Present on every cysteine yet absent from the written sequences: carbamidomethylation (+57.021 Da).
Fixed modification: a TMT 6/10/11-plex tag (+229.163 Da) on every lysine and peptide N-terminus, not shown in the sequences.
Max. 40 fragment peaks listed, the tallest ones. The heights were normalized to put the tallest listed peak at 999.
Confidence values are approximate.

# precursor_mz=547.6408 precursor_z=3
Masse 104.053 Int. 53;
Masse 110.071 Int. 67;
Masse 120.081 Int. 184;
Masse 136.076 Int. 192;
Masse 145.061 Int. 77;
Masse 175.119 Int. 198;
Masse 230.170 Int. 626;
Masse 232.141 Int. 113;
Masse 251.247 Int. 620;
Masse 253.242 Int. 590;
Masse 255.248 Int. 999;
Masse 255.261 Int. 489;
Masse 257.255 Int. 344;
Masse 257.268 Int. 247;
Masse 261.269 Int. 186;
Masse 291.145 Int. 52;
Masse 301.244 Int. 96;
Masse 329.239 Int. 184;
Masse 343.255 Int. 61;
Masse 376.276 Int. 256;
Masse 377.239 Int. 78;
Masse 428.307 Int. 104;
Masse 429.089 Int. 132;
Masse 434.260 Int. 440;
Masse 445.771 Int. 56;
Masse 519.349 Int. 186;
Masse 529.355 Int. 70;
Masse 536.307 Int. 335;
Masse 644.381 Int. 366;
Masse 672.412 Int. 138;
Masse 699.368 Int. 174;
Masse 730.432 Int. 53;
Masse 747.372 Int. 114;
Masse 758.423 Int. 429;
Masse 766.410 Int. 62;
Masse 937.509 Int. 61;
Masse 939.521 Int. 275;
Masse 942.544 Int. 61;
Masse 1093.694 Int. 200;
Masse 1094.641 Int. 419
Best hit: VVTDNLAYCK
Match probability: 99%
Monoisotopic mass: 1639.9009 Da | Explained intensity: 31% | Bond coverage: 8 of 9 | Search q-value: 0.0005 | Measured neutral mass: 1639.901 Da
Assigned peaks:
intact tag: 230.170
b5: 758.423
b4: 644.381
y2: 536.307
y1: 376.276
imm(Y): 136.076
b1: 329.239
y3: 699.368
b2: 428.307
a1: 301.244
b3: 529.355
b7: 942.544
a5: 730.432

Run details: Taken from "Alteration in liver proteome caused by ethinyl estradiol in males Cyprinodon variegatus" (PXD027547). In terms of species, the sample is from Cyprinodon variegatus. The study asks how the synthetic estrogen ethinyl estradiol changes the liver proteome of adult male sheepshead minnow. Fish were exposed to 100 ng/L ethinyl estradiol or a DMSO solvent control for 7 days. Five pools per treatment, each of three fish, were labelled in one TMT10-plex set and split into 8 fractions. Sample details: run type: fraction series; material: liver; sex: male; TMT mix: 5 ethinyl estradiol 100 ng/L pools and 5 solvent control (DMSO) pools; time: 7 days exposure. The proteins underwent trypsin digestion. Run on LTQ Orbitrap Elite.